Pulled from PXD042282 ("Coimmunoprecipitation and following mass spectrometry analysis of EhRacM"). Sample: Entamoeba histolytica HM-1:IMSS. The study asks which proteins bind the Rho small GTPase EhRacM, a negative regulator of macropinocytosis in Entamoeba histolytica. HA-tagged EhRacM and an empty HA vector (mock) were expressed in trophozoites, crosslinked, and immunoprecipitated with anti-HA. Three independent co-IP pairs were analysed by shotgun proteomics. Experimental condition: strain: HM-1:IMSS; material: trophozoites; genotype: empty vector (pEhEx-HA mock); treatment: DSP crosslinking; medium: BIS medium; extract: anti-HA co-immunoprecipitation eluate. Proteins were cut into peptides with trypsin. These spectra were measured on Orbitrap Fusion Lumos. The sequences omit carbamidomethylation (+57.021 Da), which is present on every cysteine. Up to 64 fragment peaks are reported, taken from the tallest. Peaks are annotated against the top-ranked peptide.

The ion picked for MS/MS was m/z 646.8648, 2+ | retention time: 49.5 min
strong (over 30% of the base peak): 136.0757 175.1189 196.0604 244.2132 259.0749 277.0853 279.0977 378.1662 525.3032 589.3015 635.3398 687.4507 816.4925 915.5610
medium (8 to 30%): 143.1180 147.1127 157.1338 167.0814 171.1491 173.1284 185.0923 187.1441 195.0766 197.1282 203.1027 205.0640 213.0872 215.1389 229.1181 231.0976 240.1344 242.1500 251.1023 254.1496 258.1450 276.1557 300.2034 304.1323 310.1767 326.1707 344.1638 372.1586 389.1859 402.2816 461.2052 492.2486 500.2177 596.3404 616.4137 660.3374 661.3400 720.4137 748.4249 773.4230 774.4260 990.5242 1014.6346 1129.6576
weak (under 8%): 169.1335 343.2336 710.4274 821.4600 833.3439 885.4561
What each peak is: 136.08 immonium Y; 175.12 y1; 251.10 a2; 279.10 b2; 378.17 b3; 402.28 y3; 616.41 y5; 687.45 y6; 816.49 y7; 915.56 y8; 1014.63 y9; 1129.66 y10
Peptide candidates:
  YDVVEATIVKR (99%)
PTMs: none; Formula: C58H97N15O18; Share of listed intensity explained: 34%; Protein: Enhancer binding protein-1 (EHI_121780, C4M5C4); Residues: 237-247; Protein's organism: Entamoeba histolytica
Probable co-eluting peptide: EM[+15.9949]IQLAPPTM[+15.9949]K (2+), giving 147.11 y1; 277.09 b2; 492.25 y4; 589.30 y5; 660.34 y6; 773.42 y7